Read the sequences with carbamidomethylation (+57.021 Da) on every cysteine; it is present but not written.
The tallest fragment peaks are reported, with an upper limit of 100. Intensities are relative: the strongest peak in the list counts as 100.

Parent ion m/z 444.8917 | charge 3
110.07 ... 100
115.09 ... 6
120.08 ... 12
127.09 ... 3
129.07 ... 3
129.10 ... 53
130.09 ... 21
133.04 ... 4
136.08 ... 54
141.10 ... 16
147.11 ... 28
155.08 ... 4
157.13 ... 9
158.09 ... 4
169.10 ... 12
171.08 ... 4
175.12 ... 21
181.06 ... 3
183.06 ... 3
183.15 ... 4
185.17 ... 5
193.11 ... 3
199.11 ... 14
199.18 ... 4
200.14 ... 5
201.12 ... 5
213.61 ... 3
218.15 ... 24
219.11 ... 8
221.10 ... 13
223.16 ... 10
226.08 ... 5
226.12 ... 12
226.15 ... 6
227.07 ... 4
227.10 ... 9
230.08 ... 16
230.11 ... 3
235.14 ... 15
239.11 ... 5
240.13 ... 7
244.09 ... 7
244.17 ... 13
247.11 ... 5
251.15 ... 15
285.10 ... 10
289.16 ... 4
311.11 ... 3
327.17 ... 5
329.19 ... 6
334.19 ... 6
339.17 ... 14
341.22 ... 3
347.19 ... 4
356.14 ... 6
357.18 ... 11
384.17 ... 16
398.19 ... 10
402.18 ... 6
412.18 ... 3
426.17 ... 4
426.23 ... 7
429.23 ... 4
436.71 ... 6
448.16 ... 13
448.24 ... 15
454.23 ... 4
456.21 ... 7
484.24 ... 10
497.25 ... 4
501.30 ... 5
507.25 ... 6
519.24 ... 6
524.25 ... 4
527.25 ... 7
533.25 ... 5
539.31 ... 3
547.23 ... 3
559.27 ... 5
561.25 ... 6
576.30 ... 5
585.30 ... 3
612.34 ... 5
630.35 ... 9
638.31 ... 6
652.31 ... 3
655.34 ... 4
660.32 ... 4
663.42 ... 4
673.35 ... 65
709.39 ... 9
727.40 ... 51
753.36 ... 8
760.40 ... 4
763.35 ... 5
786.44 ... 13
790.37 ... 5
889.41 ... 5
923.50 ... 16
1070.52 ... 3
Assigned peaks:
m/z 147.11: y1
m/z 218.15: y2
m/z 347.19: y3
m/z 448.24: y4
m/z 576.30: y5
m/z 673.35: y6
m/z 786.44: y7
m/z 923.50: y8
m/z 1070.52: y9
m/z 547.23: b4
m/z 660.32: b5
m/z 129.10: y1-H2O
m/z 130.09: y1-NH3
m/z 200.14: y2-H2O
m/z 201.12: y2-NH3
m/z 329.19: y3-H2O
m/z 559.27: y5-NH3
m/z 655.34: y6-H2O
m/z 527.25: y9-NH3 2+
m/z 235.14: a2
m/z 519.24: a4
m/z 327.17: int. PQT
m/z 398.19: int. M[+15.9949]HL
m/z 448.16: int. YM[+15.9949]H
m/z 456.21: int. PQTE
m/z 561.25: int. YM[+15.9949]HL
m/z 110.07: imm. H
m/z 136.08: imm. Y
Possible sequences:
#1 VYM[+15.9949]HLPQTEAK (confident)
Modifications: oxidation on M3
Molecular formula: C59H93N15O18S
Error: -0.8 ppm
Explained intensity: 48%
Cleavages seen: 9 of 10
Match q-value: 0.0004
Observed mass: 1331.653 Da
Stretches of unproven order: V1-Y2

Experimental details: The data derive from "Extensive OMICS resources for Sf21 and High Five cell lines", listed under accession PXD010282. Species listed for the study: Spodoptera frugiperda and Trichoplusia ni. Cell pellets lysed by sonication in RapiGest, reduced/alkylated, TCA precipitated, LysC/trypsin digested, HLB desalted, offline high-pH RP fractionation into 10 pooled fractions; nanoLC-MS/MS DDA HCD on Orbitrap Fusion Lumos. Recorded for this sample: strain: Sf21; material: cells; extract: tryptic peptides, high pH reversed-phase prefractionated; method: MaxQuant Andromeda peak list, HCD FTMS. The peptides result from digestion with trypsin. These are deconvoluted peaks, so an ion of higher charge, the precursor included, can appear at its 1+ m/z.